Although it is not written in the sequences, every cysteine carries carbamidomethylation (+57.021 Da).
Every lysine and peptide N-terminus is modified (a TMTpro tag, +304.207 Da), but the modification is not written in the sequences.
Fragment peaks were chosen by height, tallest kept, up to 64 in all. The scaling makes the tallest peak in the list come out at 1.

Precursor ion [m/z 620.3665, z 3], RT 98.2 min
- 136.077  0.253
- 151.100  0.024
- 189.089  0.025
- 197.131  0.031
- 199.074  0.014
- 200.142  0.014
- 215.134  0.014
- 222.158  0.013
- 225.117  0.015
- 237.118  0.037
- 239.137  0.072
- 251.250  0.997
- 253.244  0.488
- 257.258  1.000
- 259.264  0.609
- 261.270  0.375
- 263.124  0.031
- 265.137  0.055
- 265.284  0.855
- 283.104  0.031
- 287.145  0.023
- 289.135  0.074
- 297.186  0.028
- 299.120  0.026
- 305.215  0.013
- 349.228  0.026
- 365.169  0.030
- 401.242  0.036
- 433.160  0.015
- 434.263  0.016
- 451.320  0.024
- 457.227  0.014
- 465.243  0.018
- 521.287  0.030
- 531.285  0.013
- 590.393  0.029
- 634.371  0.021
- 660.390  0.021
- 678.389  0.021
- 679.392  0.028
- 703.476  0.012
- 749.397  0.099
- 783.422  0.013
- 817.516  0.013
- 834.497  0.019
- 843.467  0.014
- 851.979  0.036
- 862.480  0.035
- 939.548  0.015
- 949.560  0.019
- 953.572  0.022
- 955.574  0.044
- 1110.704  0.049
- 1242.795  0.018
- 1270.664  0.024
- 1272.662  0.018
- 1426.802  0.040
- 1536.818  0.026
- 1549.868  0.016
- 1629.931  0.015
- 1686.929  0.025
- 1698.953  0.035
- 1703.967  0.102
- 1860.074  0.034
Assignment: SEIDLYNIRK [90%]
Mods: only the fixed ones
Formula: C71[13C]14H141N17[15N]4O24
Calculated monoisotopic mass: 1858.0809 Da
Mass error: -1.8 ppm
Intensity explained: 9%
Cleavages seen: 5 of 9
Neutral mass: 1858.078 Da
Stretches of unproven order: S1-E2, Y6-R9
Peak identities: 451.320 = y1, 521.287 = b2, 634.371 = b3, 749.397 = b4, 862.480 = b5, 590.393 = y2-NH3, 703.476 = y3-NH3, 817.516 = y4-NH3, 136.077 = imm(Y), 305.215 = cleaved tag

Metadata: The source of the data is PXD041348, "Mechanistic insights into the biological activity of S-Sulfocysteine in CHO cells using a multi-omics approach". The sample was obtained from Cricetulus griseus. The sample: run type: fraction series; strain: CHO-K1 GS; material: cells; extract: tryptic peptides, high pH reversed-phase fraction; fraction: fraction 3. Proteins were cut into peptides with trypsin. The instrument was timsTOF Pro.